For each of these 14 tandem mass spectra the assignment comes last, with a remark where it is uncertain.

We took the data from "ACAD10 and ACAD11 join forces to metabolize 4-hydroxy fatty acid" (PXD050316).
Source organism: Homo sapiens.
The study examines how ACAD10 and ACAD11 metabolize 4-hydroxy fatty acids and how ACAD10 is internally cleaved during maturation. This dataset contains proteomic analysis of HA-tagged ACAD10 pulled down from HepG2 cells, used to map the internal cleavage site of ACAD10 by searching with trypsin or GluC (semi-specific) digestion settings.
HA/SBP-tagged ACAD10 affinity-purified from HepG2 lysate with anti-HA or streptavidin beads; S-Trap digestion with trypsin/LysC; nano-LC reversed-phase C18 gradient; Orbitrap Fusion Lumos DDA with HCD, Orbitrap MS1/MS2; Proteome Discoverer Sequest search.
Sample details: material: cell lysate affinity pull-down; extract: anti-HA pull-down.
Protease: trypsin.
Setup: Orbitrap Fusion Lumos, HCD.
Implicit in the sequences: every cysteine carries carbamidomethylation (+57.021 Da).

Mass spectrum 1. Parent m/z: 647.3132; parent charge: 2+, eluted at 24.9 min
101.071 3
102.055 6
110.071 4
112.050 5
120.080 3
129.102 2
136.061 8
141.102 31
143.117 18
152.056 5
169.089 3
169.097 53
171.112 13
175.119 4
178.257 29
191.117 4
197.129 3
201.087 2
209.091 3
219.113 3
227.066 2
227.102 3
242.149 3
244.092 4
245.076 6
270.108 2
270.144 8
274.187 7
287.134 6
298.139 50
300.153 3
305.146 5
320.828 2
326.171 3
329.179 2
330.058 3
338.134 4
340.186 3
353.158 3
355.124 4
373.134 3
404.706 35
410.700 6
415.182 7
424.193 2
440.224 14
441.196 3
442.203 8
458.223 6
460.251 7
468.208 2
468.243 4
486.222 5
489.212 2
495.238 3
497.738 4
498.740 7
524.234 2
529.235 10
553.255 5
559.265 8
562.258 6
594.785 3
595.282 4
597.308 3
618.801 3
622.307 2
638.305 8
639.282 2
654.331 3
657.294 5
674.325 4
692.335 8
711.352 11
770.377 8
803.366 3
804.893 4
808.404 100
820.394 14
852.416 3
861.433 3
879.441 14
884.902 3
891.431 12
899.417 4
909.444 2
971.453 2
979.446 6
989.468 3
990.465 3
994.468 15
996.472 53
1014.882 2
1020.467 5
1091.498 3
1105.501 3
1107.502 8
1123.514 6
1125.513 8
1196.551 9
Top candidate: GLEDAPGGHGEVR
Reliability: 0.99
Calculated mass: 1292.6109 Da
Bond coverage: 11 of 12
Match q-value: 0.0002
Assignments: 175.12 -> y1, 274.19 -> y2, 460.25 -> y4, 597.31 -> y5, 654.33 -> y6, 711.35 -> y7, 808.40 -> y8, 404.71 -> y8^2+, 879.44 -> y9, 440.22 -> y9^2+, 994.47 -> y10, 497.74 -> y10^2+, 1123.51 -> y11, 562.26 -> y11^2+, 618.80 -> y12^2+, 171.11 -> b2, 300.15 -> b3, 415.18 -> b4, 486.22 -> b5, 861.43 -> y9-H2O, 1105.50 -> y11-H2O, 553.26 -> y11-H2O^2+, 468.21 -> b5-H2O, 143.12 -> a2, 458.22 -> a5, 638.31 -> precursor-H2O^2+, 102.06 -> imm. E, 110.07 -> imm. H

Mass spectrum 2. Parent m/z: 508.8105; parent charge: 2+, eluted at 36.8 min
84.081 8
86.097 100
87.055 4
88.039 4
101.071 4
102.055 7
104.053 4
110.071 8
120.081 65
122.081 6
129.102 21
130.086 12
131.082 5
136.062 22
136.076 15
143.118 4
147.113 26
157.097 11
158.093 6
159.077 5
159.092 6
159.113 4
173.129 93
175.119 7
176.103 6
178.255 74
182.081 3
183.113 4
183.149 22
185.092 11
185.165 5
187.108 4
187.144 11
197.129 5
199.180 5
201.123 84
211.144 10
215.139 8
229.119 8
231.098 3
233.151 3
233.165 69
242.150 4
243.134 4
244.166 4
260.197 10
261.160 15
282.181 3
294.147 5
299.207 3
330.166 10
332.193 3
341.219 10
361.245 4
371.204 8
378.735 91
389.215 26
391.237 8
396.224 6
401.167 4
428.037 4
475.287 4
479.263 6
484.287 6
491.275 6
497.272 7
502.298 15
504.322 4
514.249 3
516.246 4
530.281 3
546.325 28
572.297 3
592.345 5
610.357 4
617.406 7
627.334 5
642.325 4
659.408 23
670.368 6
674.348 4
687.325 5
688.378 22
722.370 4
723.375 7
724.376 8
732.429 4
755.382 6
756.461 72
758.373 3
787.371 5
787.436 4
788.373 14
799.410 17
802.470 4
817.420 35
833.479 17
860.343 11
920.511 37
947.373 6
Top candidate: FLPLANTLK
Reliability: 0.99
Calculated mass: 1015.6066 Da
Bond coverage: 7 of 8
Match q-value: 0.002
Assignments: 147.11 -> y1, 260.20 -> y2, 361.25 -> y3, 475.29 -> y4, 546.33 -> y5, 659.41 -> y6, 756.46 -> y7, 378.74 -> y7^2+, 261.16 -> b2, 129.10 -> y1-H2O, 130.09 -> y1-NH3, 233.17 -> a2, 282.18 -> PLA internal, 396.22 -> PLAN internal, 497.27 -> PLANT internal, 610.36 -> PLANTL internal, 84.08 -> imm. K-NH3, 86.10 -> imm. L/I, 87.06 -> imm. N, 120.08 -> imm. F

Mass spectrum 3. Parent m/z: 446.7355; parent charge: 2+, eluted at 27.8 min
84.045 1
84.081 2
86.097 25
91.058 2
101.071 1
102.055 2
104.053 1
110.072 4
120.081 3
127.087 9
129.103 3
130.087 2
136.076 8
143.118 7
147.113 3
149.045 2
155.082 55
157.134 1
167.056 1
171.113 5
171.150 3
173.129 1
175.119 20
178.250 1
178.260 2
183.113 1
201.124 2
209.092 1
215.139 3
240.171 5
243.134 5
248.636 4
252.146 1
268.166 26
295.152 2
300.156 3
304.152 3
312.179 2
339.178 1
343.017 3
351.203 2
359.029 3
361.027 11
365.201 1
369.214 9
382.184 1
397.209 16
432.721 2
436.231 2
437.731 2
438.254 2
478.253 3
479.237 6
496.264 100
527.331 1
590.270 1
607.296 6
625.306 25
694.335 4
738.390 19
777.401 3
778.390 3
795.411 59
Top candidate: PGLEPSHR
Reliability: 0.99
Calculated mass: 891.4563 Da
Bond coverage: 6 of 7
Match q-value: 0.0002
Assignments: 175.12 -> y1, 312.18 -> y2, 496.26 -> y4, 248.64 -> y4^2+, 625.31 -> y5, 738.39 -> y6, 795.41 -> y7, 155.08 -> b2, 268.17 -> b3, 397.21 -> b4, 295.15 -> y2-NH3, 382.18 -> y3-NH3, 478.25 -> y4-H2O, 479.24 -> y4-NH3, 607.30 -> y5-H2O, 304.15 -> y5-H2O^2+, 777.40 -> y7-H2O, 778.39 -> y7-NH3, 127.09 -> a2, 240.17 -> a3, 369.21 -> a4, 437.73 -> precursor-H2O^2+, 143.12 -> GL-CO internal, 171.11 -> GL internal, 215.14 -> LE-CO internal, 243.13 -> LE internal, 300.16 -> GLE internal, 84.05 -> imm. E-H2O, 86.10 -> imm. L/I, 102.06 -> imm. E, 110.07 -> imm. H

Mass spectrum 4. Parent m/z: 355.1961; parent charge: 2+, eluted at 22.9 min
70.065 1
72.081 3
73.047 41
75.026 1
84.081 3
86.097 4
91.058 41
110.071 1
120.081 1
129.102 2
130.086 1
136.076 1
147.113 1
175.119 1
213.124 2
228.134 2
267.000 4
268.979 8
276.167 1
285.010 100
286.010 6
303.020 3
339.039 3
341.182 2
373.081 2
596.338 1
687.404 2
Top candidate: not identified

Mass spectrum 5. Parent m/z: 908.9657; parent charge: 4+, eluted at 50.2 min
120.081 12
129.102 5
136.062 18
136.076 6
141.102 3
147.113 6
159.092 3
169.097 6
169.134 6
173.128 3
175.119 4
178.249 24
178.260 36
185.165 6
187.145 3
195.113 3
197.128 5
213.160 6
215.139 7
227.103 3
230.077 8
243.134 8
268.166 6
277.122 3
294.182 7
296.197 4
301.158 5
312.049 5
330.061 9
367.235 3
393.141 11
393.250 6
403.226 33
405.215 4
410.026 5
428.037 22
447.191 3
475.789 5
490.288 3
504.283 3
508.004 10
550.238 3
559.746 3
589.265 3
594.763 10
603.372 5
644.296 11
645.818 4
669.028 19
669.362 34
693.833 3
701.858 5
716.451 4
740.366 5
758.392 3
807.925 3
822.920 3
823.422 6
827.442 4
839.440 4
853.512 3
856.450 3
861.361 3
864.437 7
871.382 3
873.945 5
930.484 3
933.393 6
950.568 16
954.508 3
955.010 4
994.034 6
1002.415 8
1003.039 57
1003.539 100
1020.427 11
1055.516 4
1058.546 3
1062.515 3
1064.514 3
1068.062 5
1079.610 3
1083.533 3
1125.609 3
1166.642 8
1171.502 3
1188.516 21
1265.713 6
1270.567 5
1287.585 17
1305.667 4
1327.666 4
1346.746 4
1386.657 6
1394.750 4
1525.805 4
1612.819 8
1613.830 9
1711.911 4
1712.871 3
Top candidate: AFGPSETNESPAVVLEPPVVSMEVSEPHILETLK
Reliability: 0.99
Calculated mass: 3631.8331 Da
Bond coverage: 22 of 33
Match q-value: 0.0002
Assignments: 147.11 -> y1, 490.29 -> y4, 603.37 -> y5, 716.45 -> y6, 853.51 -> y7, 950.57 -> y8, 475.79 -> y8^2+, 1079.61 -> y9, 1166.64 -> y10, 1265.71 -> y11, 1394.75 -> y12, 1525.81 -> y13, 1612.82 -> y14, 1711.91 -> y15, 856.45 -> y15^2+, 954.51 -> y17^2+, 1003.04 -> y18^2+, 669.03 -> y18^3+, 1058.55 -> y29^3+, 589.27 -> b6, 933.39 -> b9, 1020.43 -> b10, 1188.52 -> b12, 1287.59 -> b13, 1386.66 -> b14, 129.10 -> y1-H2O, 994.03 -> y18-H2O^2+, 1002.42 -> b10-H2O, 1171.50 -> b12-NH3, 1270.57 -> b13-NH3, 268.17 -> PAV internal, 294.18 -> PPV internal, 296.20 -> PVV internal, 367.24 -> PAVV internal, 393.25 -> PPVV internal, 447.19 -> VSME internal, 120.08 -> imm. F, 669.36 -> y18^3+ isotope, 955.01 -> y17^2+ isotope, 1003.54 -> y18^2+ isotope, 1613.83 -> y14 isotope

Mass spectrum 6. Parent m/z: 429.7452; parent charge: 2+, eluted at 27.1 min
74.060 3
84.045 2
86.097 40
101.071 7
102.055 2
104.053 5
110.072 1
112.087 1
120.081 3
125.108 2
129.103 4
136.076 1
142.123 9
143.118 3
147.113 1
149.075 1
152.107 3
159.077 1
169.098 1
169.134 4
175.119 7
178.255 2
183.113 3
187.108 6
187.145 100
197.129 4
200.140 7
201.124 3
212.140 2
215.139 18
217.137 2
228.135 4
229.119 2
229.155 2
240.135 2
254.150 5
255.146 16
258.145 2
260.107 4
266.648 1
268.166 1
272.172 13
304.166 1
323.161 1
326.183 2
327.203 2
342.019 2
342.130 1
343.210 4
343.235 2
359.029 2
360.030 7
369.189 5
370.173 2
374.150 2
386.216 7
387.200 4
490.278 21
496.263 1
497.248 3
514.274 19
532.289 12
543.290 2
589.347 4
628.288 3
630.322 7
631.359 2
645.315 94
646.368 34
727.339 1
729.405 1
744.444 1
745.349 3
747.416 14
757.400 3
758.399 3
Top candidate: NLVPYPR
Reliability: 0.45
Assignments: 175.12 -> y1, 272.17 -> y2, 532.29 -> y4, 266.65 -> y4^2+, 631.36 -> y5, 744.44 -> y6, 228.14 -> b2, 327.20 -> b3, 255.15 -> y2-NH3, 514.27 -> y4-H2O, 200.14 -> a2, 86.10 -> imm. L/I, 112.09 -> imm. R-NH3, 136.08 -> imm. Y

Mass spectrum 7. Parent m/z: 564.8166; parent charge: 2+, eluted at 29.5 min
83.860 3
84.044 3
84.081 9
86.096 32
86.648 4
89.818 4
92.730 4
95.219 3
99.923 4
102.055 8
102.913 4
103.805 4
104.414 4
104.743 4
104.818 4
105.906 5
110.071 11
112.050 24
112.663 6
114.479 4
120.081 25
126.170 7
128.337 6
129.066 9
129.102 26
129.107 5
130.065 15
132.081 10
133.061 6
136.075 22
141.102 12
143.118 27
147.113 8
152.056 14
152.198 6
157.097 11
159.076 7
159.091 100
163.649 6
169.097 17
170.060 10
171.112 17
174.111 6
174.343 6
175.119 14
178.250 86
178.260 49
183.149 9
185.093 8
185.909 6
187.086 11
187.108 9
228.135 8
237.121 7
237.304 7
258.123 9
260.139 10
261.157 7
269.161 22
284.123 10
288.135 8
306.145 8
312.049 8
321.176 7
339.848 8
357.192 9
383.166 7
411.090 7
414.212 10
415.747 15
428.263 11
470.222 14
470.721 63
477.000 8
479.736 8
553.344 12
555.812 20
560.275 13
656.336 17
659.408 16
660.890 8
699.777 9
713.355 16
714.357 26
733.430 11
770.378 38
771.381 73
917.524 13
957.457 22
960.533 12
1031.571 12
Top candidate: PADSVVSVLNK
Reliability: 0.80
Assignments: 147.11 -> y1, 261.16 -> y2, 659.41 -> y6, 960.53 -> y9, 1031.57 -> y10, 169.10 -> b2, 284.12 -> b3, 470.22 -> b5, 129.10 -> y1-H2O, 141.10 -> a2, 555.81 -> precursor-H2O^2+, 84.08 -> imm. K-NH3, 86.10 -> imm. L/I

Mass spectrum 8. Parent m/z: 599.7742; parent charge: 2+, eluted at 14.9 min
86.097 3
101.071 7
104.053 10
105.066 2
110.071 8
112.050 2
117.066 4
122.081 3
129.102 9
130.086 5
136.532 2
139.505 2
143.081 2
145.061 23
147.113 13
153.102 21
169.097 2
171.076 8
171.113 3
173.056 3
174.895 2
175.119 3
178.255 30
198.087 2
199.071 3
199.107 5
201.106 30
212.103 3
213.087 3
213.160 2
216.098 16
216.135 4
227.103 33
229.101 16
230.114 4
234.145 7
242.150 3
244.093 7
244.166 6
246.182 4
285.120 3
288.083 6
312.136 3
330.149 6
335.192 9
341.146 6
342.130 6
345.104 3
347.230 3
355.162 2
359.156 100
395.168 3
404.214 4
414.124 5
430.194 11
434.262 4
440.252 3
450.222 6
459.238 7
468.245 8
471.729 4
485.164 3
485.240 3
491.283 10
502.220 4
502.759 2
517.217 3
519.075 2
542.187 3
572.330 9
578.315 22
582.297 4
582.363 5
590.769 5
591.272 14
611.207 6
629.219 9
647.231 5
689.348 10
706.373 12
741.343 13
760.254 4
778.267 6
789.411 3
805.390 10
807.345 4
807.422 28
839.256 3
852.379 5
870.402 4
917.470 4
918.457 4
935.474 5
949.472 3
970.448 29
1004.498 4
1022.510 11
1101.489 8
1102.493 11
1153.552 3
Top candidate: PMTQYQDTSK
Reliability: 0.99
Calculated mass: 1197.5336 Da
Bond coverage: 8 of 9
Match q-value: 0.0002
Assignments: 147.11 -> y1, 234.15 -> y2, 335.19 -> y3, 450.22 -> y4, 741.34 -> y6, 970.45 -> y8, 1101.49 -> y9, 229.10 -> b2, 330.15 -> b3, 129.10 -> y1-H2O, 130.09 -> y1-NH3, 216.14 -> y2-H2O, 852.38 -> y7-NH3, 312.14 -> b3-H2O, 201.11 -> a2, 590.77 -> precursor-H2O^2+, 101.07 -> imm. Q, 104.05 -> imm. M, 1102.49 -> y9 isotope

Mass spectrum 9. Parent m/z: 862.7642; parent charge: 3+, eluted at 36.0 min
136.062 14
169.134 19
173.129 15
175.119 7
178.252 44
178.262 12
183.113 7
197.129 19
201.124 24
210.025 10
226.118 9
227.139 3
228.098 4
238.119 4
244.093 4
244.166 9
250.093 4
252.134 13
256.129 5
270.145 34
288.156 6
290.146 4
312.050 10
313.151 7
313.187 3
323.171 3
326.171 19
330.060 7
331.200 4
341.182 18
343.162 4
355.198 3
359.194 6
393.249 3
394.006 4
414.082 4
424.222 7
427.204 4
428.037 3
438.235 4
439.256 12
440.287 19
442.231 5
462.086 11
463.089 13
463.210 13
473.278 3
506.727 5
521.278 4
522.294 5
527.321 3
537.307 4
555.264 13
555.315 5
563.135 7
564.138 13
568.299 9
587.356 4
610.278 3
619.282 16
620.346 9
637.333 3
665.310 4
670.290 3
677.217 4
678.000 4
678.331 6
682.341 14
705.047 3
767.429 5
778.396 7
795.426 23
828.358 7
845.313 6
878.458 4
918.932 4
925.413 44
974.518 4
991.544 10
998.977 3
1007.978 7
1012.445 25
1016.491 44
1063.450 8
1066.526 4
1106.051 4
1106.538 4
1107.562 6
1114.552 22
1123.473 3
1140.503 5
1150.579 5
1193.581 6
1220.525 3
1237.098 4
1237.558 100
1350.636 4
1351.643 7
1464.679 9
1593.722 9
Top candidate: ISSAPVPVEIENLPQSPGTDQHDR
Reliability: 0.99
Calculated mass: 2585.2722 Da
Bond coverage: 18 of 23
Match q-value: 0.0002
Assignments: 175.12 -> y1, 290.15 -> y2, 427.20 -> y3, 555.26 -> y4, 670.29 -> y5, 828.36 -> y7, 925.41 -> y8, 463.21 -> y8^2+, 1012.45 -> y9, 506.73 -> y9^2+, 1140.50 -> y10, 1237.56 -> y11, 619.28 -> y11^2+, 1350.64 -> y12, 1464.68 -> y13, 1593.72 -> y14, 1016.49 -> y18^2+, 1114.55 -> y20^2+, 1193.58 -> y22^2+, 1237.10 -> y23^2+, 201.12 -> b2, 288.16 -> b3, 359.19 -> b4, 555.32 -> b6, 1123.47 -> y10-NH3, 1220.53 -> y11-NH3, 610.28 -> y11-H2O^2+, 1007.98 -> y18-NH3^2+, 183.11 -> b2-H2O, 270.15 -> b3-H2O, 341.18 -> b4-H2O, 438.24 -> b5-H2O, 537.31 -> b6-H2O, 173.13 -> a2, 331.20 -> a4, 527.32 -> a6, 169.13 -> PV-CO internal, 197.13 -> PV internal, 226.12 -> PQ internal, 238.12 -> SAP-H2O internal, 244.09 -> EN internal, 256.13 -> SAP internal, 313.15 -> PQS internal, 326.17 -> PVE internal, 343.16 -> SSAP internal, 355.20 -> SAPV internal, 393.25 -> PVPV internal, 439.26 -> PVEI internal, 522.29 -> PVPVE internal, 568.30 -> PVEIE internal, 682.34 -> PVEIEN internal, 1351.64 -> y12 isotope

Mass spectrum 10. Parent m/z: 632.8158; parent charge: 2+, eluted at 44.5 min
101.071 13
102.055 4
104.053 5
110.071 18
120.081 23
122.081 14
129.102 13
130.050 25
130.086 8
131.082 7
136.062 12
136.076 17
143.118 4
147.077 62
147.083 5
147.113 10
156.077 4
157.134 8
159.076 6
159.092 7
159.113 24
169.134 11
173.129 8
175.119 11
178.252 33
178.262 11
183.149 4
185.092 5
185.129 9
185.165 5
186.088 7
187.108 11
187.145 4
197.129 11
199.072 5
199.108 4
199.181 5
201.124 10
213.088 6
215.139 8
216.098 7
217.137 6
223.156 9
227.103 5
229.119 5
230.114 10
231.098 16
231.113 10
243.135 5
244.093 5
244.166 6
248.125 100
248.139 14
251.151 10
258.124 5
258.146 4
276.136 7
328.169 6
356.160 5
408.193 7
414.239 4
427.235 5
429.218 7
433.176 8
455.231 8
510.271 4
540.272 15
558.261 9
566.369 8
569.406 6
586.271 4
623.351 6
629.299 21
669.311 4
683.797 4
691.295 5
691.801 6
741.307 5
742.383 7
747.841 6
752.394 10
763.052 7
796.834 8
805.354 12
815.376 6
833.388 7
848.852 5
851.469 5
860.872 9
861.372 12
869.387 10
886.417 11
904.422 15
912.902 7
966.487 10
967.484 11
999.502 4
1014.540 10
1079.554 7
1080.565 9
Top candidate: QFPVMTEAITQ
Reliability: 0.99
Calculated mass: 1263.6169 Da
Bond coverage: 5 of 10
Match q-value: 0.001
Assignments: 147.08 -> y1, 248.13 -> y2, 276.14 -> b2, 833.39 -> b7, 904.42 -> b8, 130.05 -> y1-NH3, 230.11 -> y2-H2O, 231.10 -> y2-NH3, 414.24 -> y4-H2O, 258.12 -> b2-H2O, 356.16 -> b3-NH3, 455.23 -> b4-NH3, 586.27 -> b5-NH3, 815.38 -> b7-H2O, 886.42 -> b8-H2O, 999.50 -> b9-H2O, 101.07 -> a1, 248.14 -> a2, 328.17 -> PVM internal, 429.22 -> PVMT internal, 433.18 -> MTEA internal, 558.26 -> PVMTE internal, 629.30 -> PVMTEA internal, 102.06 -> imm. E, 104.05 -> imm. M, 120.08 -> imm. F

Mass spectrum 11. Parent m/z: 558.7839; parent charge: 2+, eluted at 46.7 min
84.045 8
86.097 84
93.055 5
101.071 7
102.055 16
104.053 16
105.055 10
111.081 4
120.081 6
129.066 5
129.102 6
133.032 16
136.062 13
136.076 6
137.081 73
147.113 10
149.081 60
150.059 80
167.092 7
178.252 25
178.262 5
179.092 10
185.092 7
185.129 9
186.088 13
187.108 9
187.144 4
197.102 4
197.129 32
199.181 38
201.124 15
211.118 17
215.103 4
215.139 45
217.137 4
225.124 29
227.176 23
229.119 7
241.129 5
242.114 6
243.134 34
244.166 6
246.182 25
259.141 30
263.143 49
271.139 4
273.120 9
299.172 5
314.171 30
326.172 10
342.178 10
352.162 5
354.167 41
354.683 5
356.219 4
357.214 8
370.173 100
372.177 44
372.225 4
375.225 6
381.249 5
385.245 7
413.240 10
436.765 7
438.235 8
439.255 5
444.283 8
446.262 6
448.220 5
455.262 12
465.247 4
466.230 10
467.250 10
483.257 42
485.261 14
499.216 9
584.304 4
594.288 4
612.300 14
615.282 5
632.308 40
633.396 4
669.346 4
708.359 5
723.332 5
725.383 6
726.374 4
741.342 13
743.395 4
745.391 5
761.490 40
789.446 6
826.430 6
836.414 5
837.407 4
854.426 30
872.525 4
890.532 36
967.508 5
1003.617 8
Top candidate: EIELPSGQLM
Reliability: 0.99
Calculated mass: 1115.5533 Da
Bond coverage: 7 of 9
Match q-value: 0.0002
Assignments: 150.06 -> y1, 263.14 -> y2, 448.22 -> y4, 632.31 -> y6, 745.39 -> y7, 243.13 -> b2, 372.18 -> b3, 485.26 -> b4, 669.35 -> b6, 726.37 -> b7, 854.43 -> b8, 967.51 -> b9, 615.28 -> y6-NH3, 225.12 -> b2-H2O, 354.17 -> b3-H2O, 467.25 -> b4-H2O, 708.36 -> b7-H2O, 836.41 -> b8-H2O, 837.41 -> b8-NH3, 102.06 -> a1, 215.14 -> a2, 826.43 -> a8, 242.11 -> PSG internal, 273.12 -> SGQ internal, 299.17 -> GQL internal, 356.22 -> IEL internal, 370.17 -> PSGQ internal, 483.26 -> PSGQL internal, 84.05 -> imm. E-H2O, 86.10 -> imm. L/I, 101.07 -> imm. Q, 104.05 -> imm. M

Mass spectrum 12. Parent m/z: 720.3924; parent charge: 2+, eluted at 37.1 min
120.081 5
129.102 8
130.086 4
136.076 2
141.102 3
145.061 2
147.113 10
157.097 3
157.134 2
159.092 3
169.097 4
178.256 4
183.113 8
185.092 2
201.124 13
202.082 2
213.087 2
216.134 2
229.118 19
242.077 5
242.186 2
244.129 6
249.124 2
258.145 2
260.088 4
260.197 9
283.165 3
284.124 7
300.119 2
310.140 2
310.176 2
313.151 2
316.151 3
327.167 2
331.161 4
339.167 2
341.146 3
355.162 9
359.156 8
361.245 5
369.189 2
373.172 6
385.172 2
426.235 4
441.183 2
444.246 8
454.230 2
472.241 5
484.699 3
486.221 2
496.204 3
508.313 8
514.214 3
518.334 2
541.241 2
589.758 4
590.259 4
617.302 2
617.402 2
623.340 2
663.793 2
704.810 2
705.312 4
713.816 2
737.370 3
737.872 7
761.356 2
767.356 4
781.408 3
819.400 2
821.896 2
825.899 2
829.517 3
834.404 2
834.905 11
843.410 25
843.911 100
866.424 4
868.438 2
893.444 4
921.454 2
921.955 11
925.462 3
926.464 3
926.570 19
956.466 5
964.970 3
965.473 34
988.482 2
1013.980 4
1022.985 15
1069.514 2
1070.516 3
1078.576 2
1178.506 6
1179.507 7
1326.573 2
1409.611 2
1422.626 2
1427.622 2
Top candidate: PADTEPPPLLVYK
Reliability: 0.90
Calculated mass: 1438.7708 Da
Bond coverage: 7 of 12
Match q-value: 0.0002
Assignments: 147.11 -> y1, 310.18 -> y2, 829.52 -> y7, 926.57 -> y8, 169.10 -> b2, 284.12 -> b3, 385.17 -> b4, 514.21 -> b5, 129.10 -> y1-H2O, 130.09 -> y1-NH3, 496.20 -> b5-H2O, 141.10 -> a2, 486.22 -> a5, 136.08 -> imm. Y

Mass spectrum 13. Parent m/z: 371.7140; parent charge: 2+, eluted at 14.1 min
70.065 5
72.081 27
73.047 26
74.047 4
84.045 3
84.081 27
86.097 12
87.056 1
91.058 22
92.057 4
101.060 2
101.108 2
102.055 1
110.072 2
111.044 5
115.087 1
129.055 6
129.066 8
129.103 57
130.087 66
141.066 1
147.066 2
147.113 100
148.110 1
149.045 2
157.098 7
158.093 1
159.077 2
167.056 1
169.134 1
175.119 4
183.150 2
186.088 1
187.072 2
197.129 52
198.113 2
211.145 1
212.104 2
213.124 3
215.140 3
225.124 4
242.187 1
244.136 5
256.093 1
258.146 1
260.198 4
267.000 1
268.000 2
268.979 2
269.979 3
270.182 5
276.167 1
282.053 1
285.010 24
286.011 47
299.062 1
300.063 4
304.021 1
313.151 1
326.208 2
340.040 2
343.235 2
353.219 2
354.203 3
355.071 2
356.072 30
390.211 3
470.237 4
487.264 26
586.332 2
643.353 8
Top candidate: VGVPNTR
Reliability: 0.90
Calculated mass: 741.4133 Da
Bond coverage: 6 of 6
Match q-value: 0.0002
Assignments: 175.12 -> y1, 276.17 -> y2, 390.21 -> y3, 487.26 -> y4, 244.14 -> y4^2+, 586.33 -> y5, 643.35 -> y6, 157.10 -> b2, 353.22 -> b4, 158.09 -> y1-NH3, 470.24 -> y4-NH3, 129.10 -> a2, 313.15 -> PNT internal, 70.07 -> imm. P, 72.08 -> imm. V, 87.06 -> imm. N

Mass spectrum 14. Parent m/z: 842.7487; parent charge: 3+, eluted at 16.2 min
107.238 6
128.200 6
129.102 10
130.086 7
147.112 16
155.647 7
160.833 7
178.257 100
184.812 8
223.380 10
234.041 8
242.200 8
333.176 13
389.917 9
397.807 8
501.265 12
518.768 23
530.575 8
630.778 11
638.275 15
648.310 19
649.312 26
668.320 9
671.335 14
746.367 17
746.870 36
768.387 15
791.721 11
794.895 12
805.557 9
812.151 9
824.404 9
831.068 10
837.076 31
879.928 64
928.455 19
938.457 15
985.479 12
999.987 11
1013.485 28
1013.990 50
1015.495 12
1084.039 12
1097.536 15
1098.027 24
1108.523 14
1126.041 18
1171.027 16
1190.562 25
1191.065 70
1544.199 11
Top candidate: GPRGETGPAGRP[+15.9949]GEVGPP[+15.9949]GPP[+15.9949]GPAGEK
Reliability: 0.40
Assignments: 147.11 -> y1, 333.18 -> y3, 501.27 -> y5, 671.34 -> y7, 768.39 -> y8, 938.46 -> y10, 1015.50 -> y22^2+, 1108.52 -> y24^2+, 518.77 -> b11^2+, 668.32 -> b14^2+, 746.37 -> b16^2+, 794.90 -> b17^2+, 879.93 -> b19^2+, 928.46 -> b20^2+, 1013.49 -> b22^2+, 1097.54 -> b24^2+, 1126.04 -> b25^2+, 1190.56 -> b26^2+, 129.10 -> y1-H2O, 130.09 -> y1-NH3, 837.08 -> precursor-NH3^3+, 1013.99 -> b22^2+ isotope, 1191.07 -> b26^2+ isotope